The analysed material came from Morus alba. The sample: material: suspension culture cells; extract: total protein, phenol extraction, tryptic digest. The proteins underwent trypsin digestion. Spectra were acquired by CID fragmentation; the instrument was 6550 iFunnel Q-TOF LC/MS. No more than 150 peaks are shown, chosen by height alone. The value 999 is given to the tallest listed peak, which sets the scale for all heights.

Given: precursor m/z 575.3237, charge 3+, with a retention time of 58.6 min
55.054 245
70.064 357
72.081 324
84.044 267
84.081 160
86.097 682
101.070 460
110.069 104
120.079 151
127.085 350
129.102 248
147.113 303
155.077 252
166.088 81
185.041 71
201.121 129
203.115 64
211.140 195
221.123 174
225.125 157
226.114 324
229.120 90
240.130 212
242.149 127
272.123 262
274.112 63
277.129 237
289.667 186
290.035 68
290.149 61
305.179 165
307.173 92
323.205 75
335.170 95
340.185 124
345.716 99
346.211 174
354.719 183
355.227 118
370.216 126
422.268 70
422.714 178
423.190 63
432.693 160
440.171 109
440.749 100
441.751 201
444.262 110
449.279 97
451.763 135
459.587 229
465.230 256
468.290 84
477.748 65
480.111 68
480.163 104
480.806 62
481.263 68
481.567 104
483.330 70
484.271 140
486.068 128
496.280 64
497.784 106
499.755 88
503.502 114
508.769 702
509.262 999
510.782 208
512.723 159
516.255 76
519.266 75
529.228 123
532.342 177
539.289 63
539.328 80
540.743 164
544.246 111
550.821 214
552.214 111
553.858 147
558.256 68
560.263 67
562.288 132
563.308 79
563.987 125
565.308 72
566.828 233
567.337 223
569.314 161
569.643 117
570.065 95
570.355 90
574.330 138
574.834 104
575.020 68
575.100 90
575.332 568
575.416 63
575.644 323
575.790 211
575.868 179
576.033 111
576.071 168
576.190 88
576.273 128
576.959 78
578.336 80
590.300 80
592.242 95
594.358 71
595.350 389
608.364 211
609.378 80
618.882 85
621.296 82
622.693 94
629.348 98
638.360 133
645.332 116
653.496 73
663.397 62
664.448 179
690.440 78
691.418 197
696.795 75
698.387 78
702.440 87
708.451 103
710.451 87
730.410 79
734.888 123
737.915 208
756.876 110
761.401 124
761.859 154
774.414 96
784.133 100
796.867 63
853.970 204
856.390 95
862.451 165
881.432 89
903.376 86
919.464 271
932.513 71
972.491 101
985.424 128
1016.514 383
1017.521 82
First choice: QKLPQLPGTSIEGVEK (prob. 90%)
Mods: none; Formula: C76H130N20O25; Mass error: -1.3 ppm; Intensity explained: 31%; Bonds covered: 7 of 15; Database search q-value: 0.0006; Observed mass: 1722.949 Da
Fragment assignments:
* 70.06 = imm. P
* 72.08 = imm. V
* 84.04 = imm. E-18
* 84.08 = imm. K-17
* 86.10 = imm. L/I
* 101.07 = a1
* 120.08 = b2-18(2+)
* 129.10 = y1-18
* 147.11 = y1
* 240.13 = b2-17
* 289.67 = b5-17(2+)
* 345.72 = b6-18(2+)
* 346.21 = b6-17(2+)
* 354.72 = b6(2+)
* 449.28 = b4-18
* 499.76 = y10-18(2+)
* 508.77 = y10(2+)
* 565.31 = y11(2+)
* 569.31 = precursor-18(3+)
* 569.64 = precursor-18(3+)+i
* 578.34 = b5-17
* 595.35 = b5
* 629.35 = y12(2+)
* 638.36 = b12-17(2+)
* 690.44 = b6-18
* 691.42 = b6-17
* 708.45 = b6
* 761.40 = y7
* 862.45 = y8
* 919.46 = y9
* 1016.51 = y10
* 1017.52 = y10+i